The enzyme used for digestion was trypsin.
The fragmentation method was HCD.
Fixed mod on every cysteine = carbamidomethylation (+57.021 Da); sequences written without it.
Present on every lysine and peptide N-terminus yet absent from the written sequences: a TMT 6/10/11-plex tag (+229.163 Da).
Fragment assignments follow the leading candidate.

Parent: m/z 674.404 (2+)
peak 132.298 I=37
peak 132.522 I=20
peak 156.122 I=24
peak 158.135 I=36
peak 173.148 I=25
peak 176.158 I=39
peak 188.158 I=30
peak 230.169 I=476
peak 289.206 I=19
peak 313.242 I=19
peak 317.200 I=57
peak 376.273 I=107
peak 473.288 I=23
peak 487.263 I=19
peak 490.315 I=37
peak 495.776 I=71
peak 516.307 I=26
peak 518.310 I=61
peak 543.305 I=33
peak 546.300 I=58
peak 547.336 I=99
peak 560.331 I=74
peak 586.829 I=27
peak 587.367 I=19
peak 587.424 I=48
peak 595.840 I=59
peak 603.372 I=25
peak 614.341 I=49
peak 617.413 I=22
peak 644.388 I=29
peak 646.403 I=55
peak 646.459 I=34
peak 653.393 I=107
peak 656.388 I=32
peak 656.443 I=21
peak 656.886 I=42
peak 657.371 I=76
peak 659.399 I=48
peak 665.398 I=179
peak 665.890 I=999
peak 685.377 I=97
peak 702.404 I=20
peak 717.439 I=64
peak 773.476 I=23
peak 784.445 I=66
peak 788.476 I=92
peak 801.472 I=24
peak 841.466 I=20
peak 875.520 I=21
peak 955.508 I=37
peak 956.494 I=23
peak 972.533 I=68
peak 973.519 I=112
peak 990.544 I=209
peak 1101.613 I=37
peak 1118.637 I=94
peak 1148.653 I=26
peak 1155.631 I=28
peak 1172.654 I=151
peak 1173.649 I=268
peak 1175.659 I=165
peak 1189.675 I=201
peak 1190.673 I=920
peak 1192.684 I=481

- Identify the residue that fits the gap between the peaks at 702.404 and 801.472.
  The residue matching the gap of 99.068 is valine (V), residue mass 99.068.

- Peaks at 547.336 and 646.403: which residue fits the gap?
  The match is valine (V): gap 99.067, residue mass 99.068.

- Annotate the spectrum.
  y1 +K = 376.273, y2 +N = 490.315, y3 +G = 547.336, y4 +V = 646.403, y5 +A = 717.439, y6 +A = 788.476, y8++ +SR = 516.307, b1 +S = 317.200, b3 +SR = 560.331, b5 +AA = 702.404, b6 +V = 801.472, b8 +GN = 972.533, y2-NH3 = 473.288, b3-NH3 = 543.305, b4-NH3 = 614.341, b5-NH3 = 685.377, b6-NH3 = 784.445, b7-NH3 = 841.466, b8-NH3 = 955.508, a1 = 289.206, a6 = 773.476, precursor-H2O++ = 665.398, precursor-NH3++ = 665.890, tag ion = 230.169

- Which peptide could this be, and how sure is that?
  SSRAAVGNK
Chance of being right: 99%

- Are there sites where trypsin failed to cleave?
  1 found, after R3.